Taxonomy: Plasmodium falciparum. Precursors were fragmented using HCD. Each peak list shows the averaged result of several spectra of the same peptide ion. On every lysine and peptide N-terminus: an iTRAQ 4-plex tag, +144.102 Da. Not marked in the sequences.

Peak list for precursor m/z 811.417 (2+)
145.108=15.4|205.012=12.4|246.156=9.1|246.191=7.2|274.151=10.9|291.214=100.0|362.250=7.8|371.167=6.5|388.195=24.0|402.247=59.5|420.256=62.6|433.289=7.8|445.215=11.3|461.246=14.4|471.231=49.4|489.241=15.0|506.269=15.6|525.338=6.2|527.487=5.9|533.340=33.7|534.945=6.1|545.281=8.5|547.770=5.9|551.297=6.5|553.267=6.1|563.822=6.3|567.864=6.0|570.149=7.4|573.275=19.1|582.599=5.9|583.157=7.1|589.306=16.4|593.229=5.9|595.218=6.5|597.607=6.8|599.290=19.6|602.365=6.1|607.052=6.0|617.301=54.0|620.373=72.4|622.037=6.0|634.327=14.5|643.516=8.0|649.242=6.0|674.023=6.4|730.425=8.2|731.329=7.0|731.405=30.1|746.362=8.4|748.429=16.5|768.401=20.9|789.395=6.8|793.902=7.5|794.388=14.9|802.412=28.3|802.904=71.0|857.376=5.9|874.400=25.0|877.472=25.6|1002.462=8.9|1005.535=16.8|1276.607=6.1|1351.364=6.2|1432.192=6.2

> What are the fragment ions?
291.214 y1, 420.256 y2, 533.340 y3, 620.373 y4, 748.429 y5, 877.472 y6, 1005.535 y7, 274.151 b1, 388.195 b2, 489.241 b3, 617.301 b4, 874.400 b6, 1002.462 b7, 402.247 y2-H2O, 602.365 y4-H2O, 730.425 y5-H2O, 731.405 y5-NH3, 371.167 b2-NH3, 471.231 b3-H2O, 599.290 b4-H2O, 857.376 b6-NH3, 246.156 a1, 461.246 a3, 589.306 a4, 802.412 p-H2O++, 802.904 p-NH3++, 145.108 cleaved tag

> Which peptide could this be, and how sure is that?
* ENTQQEQSIEK - high

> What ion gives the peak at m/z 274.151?
The signal at m/z 274.151 is annotated b1: the first residue (E), charge 1+.

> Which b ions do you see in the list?
b1, b2, b3, b4, b6 and b7.